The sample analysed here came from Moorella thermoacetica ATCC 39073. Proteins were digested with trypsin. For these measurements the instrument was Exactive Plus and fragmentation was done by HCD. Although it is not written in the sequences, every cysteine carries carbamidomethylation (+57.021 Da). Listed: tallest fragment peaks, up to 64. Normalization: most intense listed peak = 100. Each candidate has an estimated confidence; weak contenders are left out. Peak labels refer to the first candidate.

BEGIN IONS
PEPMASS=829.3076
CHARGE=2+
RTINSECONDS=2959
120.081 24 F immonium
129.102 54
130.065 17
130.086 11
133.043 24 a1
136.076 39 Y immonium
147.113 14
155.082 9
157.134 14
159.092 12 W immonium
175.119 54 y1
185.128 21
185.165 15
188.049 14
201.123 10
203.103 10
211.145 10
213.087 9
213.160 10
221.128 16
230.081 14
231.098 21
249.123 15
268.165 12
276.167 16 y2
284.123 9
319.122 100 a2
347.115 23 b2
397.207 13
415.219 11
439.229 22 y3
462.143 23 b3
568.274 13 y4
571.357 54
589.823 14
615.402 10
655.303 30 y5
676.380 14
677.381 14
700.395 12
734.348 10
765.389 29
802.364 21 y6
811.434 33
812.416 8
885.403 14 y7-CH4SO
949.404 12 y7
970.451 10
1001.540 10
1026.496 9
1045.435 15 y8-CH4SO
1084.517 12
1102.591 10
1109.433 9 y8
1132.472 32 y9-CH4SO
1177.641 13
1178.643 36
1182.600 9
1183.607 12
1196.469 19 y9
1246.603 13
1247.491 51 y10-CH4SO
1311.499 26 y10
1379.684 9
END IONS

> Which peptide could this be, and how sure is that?
CWDSCM(ox)FSEYTR (prob. 0.99)